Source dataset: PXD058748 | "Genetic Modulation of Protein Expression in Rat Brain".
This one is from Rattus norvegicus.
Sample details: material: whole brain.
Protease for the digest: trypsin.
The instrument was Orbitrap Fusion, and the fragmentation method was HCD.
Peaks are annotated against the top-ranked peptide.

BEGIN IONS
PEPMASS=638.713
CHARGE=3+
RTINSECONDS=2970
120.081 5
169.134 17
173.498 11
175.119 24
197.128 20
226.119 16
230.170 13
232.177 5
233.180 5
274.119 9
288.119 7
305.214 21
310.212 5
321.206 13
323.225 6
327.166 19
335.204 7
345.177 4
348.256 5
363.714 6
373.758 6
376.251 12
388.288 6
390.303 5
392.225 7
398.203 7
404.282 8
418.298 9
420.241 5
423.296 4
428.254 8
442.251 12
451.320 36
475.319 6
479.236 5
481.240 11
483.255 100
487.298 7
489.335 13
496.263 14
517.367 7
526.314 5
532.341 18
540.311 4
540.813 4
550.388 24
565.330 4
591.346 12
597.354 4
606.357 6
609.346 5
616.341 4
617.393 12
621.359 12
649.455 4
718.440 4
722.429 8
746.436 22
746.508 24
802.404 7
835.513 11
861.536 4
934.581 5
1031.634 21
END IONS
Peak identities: {"175.119": "y1", "496.263": "y4", "609.346": "y5", "722.429": "y6", "835.513": "y7", "934.581": "y8", "1031.634": "y9", "376.251": "b1", "489.335": "b2", "617.393": "b3", "746.436": "b4", "442.251": "b5^2+", "540.311": "b7^2+", "479.236": "y4-17", "348.256": "a1", "718.440": "a4", "310.212": "PVI internal", "423.296": "PVIL internal", "305.214": "tag ion", "540.813": "b7^2+ iso1"}
Matches:
  [+304.2071]-AIQEHPVILLPSHR | 99%
Formula: C81[13C]7H145N23[15N]2O22; Monoisotopic mass: 1913.1172 Da; Share of listed intensity explained: 29%; Bonds covered: 11 of 13; Species: Rattus norvegicus